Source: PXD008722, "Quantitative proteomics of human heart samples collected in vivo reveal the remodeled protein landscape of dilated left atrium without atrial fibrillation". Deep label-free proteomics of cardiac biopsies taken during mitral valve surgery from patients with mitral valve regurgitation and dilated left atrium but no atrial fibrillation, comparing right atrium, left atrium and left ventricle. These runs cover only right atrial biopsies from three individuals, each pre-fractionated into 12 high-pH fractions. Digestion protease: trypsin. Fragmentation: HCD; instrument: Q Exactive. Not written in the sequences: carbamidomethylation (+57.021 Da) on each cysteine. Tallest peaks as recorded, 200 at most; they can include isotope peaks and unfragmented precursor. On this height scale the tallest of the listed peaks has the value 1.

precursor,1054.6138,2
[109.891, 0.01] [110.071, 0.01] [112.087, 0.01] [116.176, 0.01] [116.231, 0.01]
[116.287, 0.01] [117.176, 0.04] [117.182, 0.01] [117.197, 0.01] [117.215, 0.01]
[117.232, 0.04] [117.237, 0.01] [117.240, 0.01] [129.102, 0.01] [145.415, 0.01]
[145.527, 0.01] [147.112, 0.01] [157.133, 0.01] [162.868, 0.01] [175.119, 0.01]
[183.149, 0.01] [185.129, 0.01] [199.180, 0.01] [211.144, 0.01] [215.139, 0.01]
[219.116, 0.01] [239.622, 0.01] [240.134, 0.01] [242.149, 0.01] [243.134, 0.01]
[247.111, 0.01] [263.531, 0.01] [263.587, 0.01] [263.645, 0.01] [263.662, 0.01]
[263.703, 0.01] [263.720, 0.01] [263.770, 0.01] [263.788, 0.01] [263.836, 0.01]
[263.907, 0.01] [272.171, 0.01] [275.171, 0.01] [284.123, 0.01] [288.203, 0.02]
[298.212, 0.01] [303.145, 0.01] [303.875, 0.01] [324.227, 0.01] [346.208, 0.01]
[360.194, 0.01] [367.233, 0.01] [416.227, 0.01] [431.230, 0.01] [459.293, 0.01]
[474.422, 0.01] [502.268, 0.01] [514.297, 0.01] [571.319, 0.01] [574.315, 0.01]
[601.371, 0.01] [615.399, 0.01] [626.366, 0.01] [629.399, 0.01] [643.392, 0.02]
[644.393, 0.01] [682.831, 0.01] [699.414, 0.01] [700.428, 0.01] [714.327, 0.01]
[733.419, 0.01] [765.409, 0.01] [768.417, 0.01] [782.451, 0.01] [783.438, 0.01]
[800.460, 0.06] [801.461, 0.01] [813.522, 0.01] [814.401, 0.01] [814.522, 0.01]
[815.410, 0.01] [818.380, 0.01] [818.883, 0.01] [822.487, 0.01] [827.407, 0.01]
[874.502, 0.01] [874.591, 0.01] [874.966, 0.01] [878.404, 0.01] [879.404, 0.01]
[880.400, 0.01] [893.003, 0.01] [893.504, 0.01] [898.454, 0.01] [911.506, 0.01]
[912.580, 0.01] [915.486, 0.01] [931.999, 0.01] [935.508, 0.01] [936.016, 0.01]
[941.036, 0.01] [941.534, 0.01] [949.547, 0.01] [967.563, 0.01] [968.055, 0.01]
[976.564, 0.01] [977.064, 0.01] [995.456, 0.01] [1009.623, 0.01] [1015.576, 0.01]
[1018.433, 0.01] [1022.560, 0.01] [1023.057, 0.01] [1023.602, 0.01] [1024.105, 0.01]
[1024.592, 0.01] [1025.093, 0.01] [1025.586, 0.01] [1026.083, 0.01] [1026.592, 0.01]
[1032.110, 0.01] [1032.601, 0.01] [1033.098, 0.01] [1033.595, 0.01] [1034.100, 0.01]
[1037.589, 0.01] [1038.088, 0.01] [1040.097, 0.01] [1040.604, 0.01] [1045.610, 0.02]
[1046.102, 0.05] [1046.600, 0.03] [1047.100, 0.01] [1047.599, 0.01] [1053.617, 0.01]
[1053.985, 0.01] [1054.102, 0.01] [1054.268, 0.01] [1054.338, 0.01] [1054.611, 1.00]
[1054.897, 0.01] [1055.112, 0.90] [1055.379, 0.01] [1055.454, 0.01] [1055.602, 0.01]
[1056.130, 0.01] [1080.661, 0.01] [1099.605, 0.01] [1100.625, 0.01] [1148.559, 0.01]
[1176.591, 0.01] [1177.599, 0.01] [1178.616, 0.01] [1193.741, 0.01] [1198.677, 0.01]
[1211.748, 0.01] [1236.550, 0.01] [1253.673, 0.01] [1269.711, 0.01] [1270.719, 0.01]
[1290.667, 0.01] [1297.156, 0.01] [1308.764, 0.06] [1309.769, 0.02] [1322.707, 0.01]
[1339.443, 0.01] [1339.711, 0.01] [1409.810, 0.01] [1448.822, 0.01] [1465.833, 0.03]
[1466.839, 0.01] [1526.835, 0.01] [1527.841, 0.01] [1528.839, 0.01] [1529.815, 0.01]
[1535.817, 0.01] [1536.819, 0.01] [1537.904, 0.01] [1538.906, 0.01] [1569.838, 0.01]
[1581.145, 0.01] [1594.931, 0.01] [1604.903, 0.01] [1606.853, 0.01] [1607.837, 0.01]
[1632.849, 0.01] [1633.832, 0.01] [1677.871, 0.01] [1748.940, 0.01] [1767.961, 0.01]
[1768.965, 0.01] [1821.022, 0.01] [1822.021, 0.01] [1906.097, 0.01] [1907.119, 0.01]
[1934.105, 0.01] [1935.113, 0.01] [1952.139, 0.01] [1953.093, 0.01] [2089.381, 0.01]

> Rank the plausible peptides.
PILYRPVAVALDTKGPEIR
Probability correct: 0.99
Other possibilities: none

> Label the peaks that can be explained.
y1+: 175.12
y2+: 288.20
y4+: 514.30
y5+: 571.32
y6+: 699.41
y7+: 800.46
y8+: 915.49
y10+: 1099.61
y11+: 1198.68
y12+: 1269.71
y14+: 1465.83
y14++: 733.42
y16++: 893.00
y17++: 949.55
b2+: 211.14
b3+: 324.23
b5+: 643.39
b9+: 1009.62
b10+: 1080.66
b11+: 1193.74
b12+: 1308.76
b13+: 1409.81
b14+: 1537.90
b15+: 1594.93
b17+: 1821.02
b18+: 1934.11
b18++: 967.56
y7-H2O+: 782.45
y7-NH3+: 783.44
y8-NH3+: 898.45
y15-NH3+: 1604.90
y16-NH3+: 1767.96
y17-NH3++: 941.04
b5-NH3+: 626.37
b7-NH3+: 822.49
a2+: 183.15
a5+: 615.40
prec-H2O++: 1045.61
prec-NH3++: 1046.10
prec++: 1054.61
int AL-CO: 157.13
int AL: 185.13
int EI-CO: 215.14
int AVA: 242.15
int EI: 243.13
int GPE: 284.12
int PVAV: 367.23
imm. R-NH3: 112.09
b5+ 13C: 644.39
y7+ 13C: 801.46
y17-NH3++ 13C: 941.53
prec-NH3++ 13C: 1046.60
prec-NH3++ 13C2: 1047.10
prec-NH3++ 13C3: 1047.60
prec++ 13C: 1055.11
y12+ 13C: 1270.72
b12+ 13C: 1309.77
y14+ 13C: 1466.84
b14+ 13C: 1538.91
y16-NH3+ 13C: 1768.97
b17+ 13C: 1822.02
b18+ 13C: 1935.11

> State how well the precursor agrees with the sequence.
m/z (calc) = 1054.6150; error = -1.1 ppm.

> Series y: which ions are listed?
y1, y2, y4, y5, y6, y7, y8, y10, y11, y12, y14, y16 and y17.

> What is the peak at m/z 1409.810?
The signal at m/z 1409.810 corresponds to b13+, namely the first 13 residues (PILYRPVAVALDT), charge 1+.

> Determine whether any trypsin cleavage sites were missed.
1 left uncut: after K14.